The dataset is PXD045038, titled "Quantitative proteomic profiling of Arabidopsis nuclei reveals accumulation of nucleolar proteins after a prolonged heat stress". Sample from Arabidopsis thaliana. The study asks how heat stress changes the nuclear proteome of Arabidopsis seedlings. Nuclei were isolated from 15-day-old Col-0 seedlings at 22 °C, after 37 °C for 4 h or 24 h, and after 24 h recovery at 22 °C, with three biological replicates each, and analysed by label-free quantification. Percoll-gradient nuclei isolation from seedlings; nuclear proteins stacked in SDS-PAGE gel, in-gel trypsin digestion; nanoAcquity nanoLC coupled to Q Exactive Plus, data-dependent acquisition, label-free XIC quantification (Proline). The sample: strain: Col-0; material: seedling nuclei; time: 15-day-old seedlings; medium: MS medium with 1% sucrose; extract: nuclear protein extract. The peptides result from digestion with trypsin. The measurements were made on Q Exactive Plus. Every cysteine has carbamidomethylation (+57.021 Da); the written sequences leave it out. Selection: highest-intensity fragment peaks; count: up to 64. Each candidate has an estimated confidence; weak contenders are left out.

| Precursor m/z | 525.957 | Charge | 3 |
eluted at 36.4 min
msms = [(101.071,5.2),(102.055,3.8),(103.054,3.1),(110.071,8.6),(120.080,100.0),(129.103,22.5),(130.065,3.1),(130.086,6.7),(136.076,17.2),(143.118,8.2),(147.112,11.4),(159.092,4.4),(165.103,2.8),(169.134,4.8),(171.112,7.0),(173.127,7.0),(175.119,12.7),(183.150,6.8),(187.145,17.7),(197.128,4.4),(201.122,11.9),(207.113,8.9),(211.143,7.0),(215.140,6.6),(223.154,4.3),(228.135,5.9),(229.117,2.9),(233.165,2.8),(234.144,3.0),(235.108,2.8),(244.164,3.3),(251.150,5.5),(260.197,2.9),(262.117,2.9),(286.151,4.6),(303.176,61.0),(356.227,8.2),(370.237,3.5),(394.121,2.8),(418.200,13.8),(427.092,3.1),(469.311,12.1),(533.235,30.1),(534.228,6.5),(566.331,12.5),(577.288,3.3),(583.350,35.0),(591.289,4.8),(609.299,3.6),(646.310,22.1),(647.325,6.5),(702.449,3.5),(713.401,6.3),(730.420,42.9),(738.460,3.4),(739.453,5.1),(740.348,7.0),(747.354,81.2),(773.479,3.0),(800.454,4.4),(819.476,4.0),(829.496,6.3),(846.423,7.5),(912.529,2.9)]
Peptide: KGVAINFVTLDDQR
Certainty: very high, 99%
PTMs: none; Chemical formula: C69H114N20O22; Backbone bonds with an ion: 10 of 13; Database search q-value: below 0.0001; Order taken from the database: K1-A4
Fragment annotation: 101.071 (immonium Q); 120.080 (immonium F); 143.118 (internal-VA-CO); 171.112 (internal-VA); 173.127 (internal-VT-CO); 175.119 (y1); 187.145 (internal-TL-CO); 197.128 (internal-TL-H2O); 201.122 (internal-VT); 215.140 (internal-TL); 228.135 (internal-IN); 229.117 (internal-LD); 262.117 (internal-NF); 286.151 (y2-NH3); 303.176 (y2); 356.227 (b4); 418.200 (y3); 469.311 (b5); 533.235 (y4); 566.331 (b6-NH3); 583.350 (b6); 646.310 (y5); 713.401 (b7-NH3); 730.420 (b7); 747.354 (y6); 829.496 (b8); 846.423 (y7); 912.529 (b9-H2O)